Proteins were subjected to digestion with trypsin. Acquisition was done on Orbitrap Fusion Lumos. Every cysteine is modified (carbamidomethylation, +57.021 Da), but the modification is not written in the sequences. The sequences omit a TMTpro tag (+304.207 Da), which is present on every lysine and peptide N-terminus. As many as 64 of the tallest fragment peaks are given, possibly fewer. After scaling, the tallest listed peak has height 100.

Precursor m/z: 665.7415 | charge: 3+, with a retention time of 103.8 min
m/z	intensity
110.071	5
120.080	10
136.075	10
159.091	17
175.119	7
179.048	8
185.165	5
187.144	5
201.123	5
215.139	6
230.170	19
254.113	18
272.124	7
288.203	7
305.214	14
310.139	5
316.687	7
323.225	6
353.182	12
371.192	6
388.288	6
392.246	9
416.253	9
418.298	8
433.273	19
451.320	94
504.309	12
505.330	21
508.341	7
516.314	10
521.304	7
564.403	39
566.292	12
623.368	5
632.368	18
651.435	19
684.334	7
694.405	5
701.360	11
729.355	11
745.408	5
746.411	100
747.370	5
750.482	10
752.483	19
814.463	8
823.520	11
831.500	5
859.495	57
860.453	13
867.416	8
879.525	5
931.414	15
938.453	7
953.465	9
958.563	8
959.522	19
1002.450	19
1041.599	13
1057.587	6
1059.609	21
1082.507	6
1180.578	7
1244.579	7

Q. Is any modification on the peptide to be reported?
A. None.

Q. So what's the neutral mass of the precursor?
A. The neutral mass is 1994.203 Da, from (m/z − 1.00728) × 3.

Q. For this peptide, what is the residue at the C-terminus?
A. K (lysine).

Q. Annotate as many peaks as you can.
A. y1+ +K = 451.32, y2+ +I = 564.40, y3+ +S = 651.44, y4+ +T = 752.48, y5+ +A = 823.52, b1+ +Q = 433.27, b2+ +A = 504.31, b3+ +Q = 632.37, b4+ +N = 746.41, b5+ +I = 859.50, b6+ +V = 958.56, b7+ +T = 1059.61, b7-H2O+ = 1041.60, a5+ = 831.50, internal TL-CO = 187.14, internal VT = 201.12, internal TL = 215.14, cleaved tag = 305.21

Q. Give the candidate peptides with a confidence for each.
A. QAQNIVTLATSIK - 99%
Likely also present: M[Oxidation]NYSDAIEWLK, charge 3, m/z 665.36; its peaks: b2+ = 566.29, b3+ = 729.36, y3+ = 750.48, y4+ = 879.53, b5+ = 931.41, b6+ = 1002.45, b8+ = 1244.58